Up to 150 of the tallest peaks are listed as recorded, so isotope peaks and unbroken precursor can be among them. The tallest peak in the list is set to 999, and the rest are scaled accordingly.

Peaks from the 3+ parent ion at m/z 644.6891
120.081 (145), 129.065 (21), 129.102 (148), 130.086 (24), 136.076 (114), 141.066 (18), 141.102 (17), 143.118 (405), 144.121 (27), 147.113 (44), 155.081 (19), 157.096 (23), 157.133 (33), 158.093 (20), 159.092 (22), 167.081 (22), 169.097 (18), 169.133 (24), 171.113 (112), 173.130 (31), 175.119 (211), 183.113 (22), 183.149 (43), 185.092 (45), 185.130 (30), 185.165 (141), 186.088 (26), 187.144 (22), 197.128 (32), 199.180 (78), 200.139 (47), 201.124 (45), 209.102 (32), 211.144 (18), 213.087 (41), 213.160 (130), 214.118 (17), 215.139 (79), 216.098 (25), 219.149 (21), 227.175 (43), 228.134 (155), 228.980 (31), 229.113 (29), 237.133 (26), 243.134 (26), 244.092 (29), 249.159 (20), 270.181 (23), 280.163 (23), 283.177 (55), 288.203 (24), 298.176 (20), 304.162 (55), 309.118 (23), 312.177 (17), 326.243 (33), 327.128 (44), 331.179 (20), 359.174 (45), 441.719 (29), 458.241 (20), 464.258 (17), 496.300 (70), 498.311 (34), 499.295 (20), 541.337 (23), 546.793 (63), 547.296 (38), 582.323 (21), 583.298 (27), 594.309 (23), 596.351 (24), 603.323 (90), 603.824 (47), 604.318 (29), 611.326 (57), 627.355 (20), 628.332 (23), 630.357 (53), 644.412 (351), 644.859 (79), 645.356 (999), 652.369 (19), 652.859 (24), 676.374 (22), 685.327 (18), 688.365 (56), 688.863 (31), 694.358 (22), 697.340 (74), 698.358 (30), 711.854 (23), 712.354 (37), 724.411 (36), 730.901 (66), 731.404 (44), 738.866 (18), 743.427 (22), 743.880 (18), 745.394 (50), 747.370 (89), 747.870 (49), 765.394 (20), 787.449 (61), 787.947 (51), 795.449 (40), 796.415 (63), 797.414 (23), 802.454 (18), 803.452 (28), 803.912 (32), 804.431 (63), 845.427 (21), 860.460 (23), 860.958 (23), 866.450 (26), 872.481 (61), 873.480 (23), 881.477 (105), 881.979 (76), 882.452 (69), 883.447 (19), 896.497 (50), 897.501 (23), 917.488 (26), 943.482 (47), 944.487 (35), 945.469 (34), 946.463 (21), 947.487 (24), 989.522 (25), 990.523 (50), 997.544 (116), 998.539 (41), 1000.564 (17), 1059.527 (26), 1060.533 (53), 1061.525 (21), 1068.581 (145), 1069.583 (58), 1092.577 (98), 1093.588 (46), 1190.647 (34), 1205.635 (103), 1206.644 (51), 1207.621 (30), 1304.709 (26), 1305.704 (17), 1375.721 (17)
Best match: GIGMIGVVHATTAIDAIHR (confidence 99%)
PTMs: none
Chemical formula: C84H142N26O24S
Calculated monoisotopic mass: 1931.0411 Da
Precursor error: +2.3 ppm
Share of listed intensity explained: 32%
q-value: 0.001
Measured neutral mass: 1931.045 Da
Peptide ends: one end was not made by the enzyme
Residues whose order the peaks leave open: G1-I2, G6-V7, A16-I17
Marked peaks: {"143.118": "a2", "144.121": "a2 M+1", "158.093": "y1-NH3", "171.113": "b2", "175.119": "y1", "200.139": "a3", "228.134": "b3", "270.181": "int. IGV", "312.177": "y2", "331.179": "a4", "359.174": "b4", "496.300": "y4", "603.323": "y11++", "603.824": "y11++ M+1", "611.326": "y5", "652.369": "b14-H2O++", "652.859": "y12++", "724.411": "y6", "730.901": "y14++", "731.404": "y14++ M+1", "745.394": "b16-H2O++", "787.449": "y15++", "787.947": "y15++ M+1", "795.449": "y7", "881.477": "y17++", "881.979": "y17++ M+1", "896.497": "y8", "897.501": "y8 M+1", "997.544": "y9", "998.539": "y9 M+1", "1068.581": "y10", "1069.583": "y10 M+1", "1190.647": "b13-H2O", "1205.635": "y11", "1206.644": "y11 M+1", "1304.709": "y12", "1305.704": "y12 M+1"}

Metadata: Sample details: organism: Metallosphaera javensis; material: whole cells; treatment: none (host monoculture). The enzyme used for digestion was trypsin. Acquisition: HCD on Orbitrap Exploris 480.